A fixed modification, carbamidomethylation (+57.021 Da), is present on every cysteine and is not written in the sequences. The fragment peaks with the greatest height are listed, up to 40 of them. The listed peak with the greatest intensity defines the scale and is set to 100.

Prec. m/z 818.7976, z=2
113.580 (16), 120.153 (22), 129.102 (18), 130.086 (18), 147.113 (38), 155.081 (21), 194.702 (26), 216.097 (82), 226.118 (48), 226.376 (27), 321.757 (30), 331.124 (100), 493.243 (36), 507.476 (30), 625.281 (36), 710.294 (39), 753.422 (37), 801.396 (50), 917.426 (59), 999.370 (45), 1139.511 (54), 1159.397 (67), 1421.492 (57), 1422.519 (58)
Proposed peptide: SQDFCCEGCGSAMK 99%
Modified residues: only the fixed ones | Formula: C62H97N19O25S4 | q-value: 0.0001 | Taxon: Mus musculus | Neutral mass: 1635.581 Da
Peak identities: 129.102 (y1-H2O), 130.086 (y1-NH3), 147.113 (y1), 216.097 (b2), 331.124 (b3), 493.243 (y5), 710.294 (y7), 999.370 (y9), 1159.397 (y10), 1421.492 (y12)

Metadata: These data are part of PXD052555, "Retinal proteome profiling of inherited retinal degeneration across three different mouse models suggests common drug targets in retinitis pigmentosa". organism=Mus musculus. Sample details: material: retina; genotype: wild type; health: healthy; time: postnatal day 38; setting: dark rearing to postnatal day 28, then cyclic light rearing for 9 days; sex: female. Digestion was done with trypsin. Instrument = Q Exactive; fragmentation = HCD.